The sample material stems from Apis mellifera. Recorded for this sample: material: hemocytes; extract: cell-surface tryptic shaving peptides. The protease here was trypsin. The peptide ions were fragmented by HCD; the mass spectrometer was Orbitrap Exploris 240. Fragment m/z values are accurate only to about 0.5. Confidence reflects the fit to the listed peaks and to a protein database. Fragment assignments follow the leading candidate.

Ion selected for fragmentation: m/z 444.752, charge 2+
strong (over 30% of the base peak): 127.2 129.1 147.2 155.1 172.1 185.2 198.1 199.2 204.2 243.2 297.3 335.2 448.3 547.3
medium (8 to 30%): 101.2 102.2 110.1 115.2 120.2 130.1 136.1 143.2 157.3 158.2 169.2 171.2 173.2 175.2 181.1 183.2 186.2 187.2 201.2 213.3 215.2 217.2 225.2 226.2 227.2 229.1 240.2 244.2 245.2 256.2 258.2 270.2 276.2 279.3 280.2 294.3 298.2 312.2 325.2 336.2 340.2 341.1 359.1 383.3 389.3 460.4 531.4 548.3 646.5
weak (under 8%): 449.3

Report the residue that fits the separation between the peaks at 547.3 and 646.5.
The step is 99.2; valine (V) has residue mass 99.1 and matches it.

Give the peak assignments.
147.2,y1
204.2,y2
335.2,y3
448.3,y4
547.3,y5
646.5,y6
172.1,b2
243.2,b3
129.1,y1-H2O
155.1,b2-NH3
226.2,b3-NH3
325.2,b4-NH3
215.2,a3
449.3,y4 iso1
548.3,y5 iso1

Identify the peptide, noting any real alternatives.
* GNAVVLMGK, 0.99

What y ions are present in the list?
y1, y2, y3, y4, y5 and y6.

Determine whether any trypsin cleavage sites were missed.
There are none.